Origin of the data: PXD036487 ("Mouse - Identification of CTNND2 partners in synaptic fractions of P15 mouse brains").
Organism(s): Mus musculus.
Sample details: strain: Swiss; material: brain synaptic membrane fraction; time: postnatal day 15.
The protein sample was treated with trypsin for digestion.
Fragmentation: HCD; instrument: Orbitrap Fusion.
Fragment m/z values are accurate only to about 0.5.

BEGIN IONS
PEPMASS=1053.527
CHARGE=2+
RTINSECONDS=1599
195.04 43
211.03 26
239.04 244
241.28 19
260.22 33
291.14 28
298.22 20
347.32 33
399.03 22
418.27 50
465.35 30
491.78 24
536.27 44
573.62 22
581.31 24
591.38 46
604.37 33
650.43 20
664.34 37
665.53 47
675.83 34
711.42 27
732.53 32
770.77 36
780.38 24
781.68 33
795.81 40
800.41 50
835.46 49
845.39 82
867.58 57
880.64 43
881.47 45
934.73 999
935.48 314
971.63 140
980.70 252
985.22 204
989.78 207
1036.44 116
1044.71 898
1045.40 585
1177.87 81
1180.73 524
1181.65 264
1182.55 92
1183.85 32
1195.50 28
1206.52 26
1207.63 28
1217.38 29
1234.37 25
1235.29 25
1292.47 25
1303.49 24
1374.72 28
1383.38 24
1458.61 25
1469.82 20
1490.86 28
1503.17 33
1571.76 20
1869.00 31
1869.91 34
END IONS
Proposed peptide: HTPEAGGSGQRQPAGAWASIK
Confidence: 0.99
Modified residues: none
Molecular formula: C90H140N30O29
Monoisotopic mass: 2105.0402 Da
Matched intensity: 58%
Cleavages seen: 13 of 20
From protein: A-kinase anchor protein 5 (Akap5, D3YVF0)
Protein positions: 61-81
Assigned peaks: 934.73 y(19)(2+), 1044.71 p-H2O(2+), 1045.40 p-NH3(2+), 980.70 b(20)(2+), 239.04 b(2), 985.22 y(20)(2+), 971.63 b(20)-H2O(2+), 845.39 b(17)(2+), 418.27 y(4), 536.27 b(5), 260.22 y(2), 604.37 y(5), 347.32 y(3), 732.53 y(7), 465.35 b(4), 1374.72 b(14), 1206.52 b(12), 211.03 a(2), 1303.49 b(13), 650.43 b(7)